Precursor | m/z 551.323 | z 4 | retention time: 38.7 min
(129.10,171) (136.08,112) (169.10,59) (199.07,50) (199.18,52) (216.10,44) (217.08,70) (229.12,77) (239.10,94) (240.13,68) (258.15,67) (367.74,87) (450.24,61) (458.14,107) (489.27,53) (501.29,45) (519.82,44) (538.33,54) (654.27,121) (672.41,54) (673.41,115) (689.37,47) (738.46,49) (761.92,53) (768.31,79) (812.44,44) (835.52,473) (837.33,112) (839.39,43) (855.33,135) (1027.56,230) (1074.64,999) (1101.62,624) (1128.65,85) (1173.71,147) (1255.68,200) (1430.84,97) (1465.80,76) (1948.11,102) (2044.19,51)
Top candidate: KKPM[+15.9949]SLASGLVPAAPPKRPAVA
Certainty: very likely
Modifications: oxidation on M4
Monoisotopic mass: 2201.2718 Da
Explained intensity: 46%
Cleavages seen: 8 of 21
Source protein: Microtubule-associated protein 4 (MAP4, P27816)
Protein positions: 738-759
Species: Homo sapiens
Neutral mass: 2201.263 Da
What each peak is:
129.10	b2^2
169.10	PA internal
216.10	ASG internal
240.13	PAA internal
258.15	SGL internal
450.24	b9-17^2
501.29	b4
672.41	y14^2
738.46	y7
835.52	y8
1074.64	y11
1128.65	b11
1173.71	y12
1430.84	y15

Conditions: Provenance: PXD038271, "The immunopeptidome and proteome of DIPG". Biological source: Homo sapiens. The sample: strain: SU-DIPG35; material: cultured cells; health: diffuse intrinsic pontine glioma; medium: tumor stem medium; extract: HLA-A2 peptide pull-down (BB7.2); method: Q Exactive Plus, nanoLC-MS/MS DDA. These are peptides measured without any protease digest.